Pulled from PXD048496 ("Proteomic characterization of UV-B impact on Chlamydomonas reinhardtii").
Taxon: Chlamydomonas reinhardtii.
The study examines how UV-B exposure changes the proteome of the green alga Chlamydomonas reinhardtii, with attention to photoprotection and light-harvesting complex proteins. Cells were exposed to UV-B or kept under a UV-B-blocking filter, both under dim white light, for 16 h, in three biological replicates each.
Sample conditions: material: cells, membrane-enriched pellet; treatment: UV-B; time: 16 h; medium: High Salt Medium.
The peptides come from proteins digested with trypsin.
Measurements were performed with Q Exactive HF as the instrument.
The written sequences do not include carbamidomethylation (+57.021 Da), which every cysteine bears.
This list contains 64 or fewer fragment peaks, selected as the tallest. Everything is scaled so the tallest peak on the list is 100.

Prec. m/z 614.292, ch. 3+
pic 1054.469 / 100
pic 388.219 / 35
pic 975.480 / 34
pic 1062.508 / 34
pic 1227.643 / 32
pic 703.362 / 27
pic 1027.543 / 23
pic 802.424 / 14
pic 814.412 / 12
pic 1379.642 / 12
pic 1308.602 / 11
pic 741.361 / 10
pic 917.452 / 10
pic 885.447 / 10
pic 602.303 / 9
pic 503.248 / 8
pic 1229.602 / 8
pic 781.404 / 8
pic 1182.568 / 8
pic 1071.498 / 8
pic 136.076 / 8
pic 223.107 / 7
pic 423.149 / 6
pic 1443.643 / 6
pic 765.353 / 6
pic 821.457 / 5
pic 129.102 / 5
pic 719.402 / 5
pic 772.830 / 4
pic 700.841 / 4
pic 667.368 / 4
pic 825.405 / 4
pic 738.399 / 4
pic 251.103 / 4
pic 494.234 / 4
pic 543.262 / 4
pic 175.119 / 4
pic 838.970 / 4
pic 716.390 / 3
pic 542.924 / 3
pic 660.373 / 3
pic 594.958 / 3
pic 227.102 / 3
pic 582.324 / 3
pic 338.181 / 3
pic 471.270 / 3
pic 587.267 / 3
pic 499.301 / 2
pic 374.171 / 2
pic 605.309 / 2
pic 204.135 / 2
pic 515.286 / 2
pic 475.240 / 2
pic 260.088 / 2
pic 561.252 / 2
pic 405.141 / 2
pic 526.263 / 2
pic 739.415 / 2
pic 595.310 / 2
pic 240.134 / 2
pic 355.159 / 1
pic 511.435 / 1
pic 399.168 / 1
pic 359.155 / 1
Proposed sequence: (ac)-ATPEFAKPSEEHHYR
Confidence: 99%
Molecular formula: C82H117N23O26 | Calculated mass: 1839.8540 Da | Bond coverage: 8 of 14 | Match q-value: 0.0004 | Species: Chlamydomonas reinhardtii | Residues the ladder does not order: A1-T2, F5-A6, P8-H12
Peak annotations:
136.076	Y immonium
175.119	y1
338.181	y2
374.171	int. PEF
475.240	y3
542.924	y13+++
543.262	y13+++ isotope
700.841	y11++
765.353	y12++
1054.469	y8
1182.568	y9
Probably mixed in: YSGDVTVDPSGK, 2+, precursor 612.79. Ions: y2 204.135, b2 251.103, y4 388.219, b4 423.149, y5 503.248, y7 703.362, y8 802.424, y9 917.452